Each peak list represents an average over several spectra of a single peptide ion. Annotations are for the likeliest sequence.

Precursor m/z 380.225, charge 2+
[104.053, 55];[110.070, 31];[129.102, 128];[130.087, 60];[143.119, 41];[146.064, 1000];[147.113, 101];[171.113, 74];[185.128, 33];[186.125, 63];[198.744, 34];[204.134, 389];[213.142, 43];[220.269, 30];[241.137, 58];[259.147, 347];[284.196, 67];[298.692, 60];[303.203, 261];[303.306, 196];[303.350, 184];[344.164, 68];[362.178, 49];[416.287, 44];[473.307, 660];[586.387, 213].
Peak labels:
104.05: imm. M
129.10: y1-H2O+
130.09: y1-NH3+
143.12: internal IG-CO
146.06: a1+
147.11: y1+
171.11: internal IG
186.13: y2-H2O+
204.13: y2+
259.15: a2+
284.20: internal IGL
303.20: y3+
344.16: b3+
416.29: y4+
473.31: y5+
586.39: y6+
Peptide call: [Acetyl]-MIGLVGK
Assignment confidence: confident
Mods: acetylation on the N-terminus | Formula: C34H62N8O9S | Theoretical neutral mass: 758.4360 Da | Intensity explained: 83% | Backbone bonds with an ion: 6 of 6 | Taxon: Escherichia coli | Residues the ladder does not order: none

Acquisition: The sample was obtained from Escherichia coli. Fragmentation type: HCD.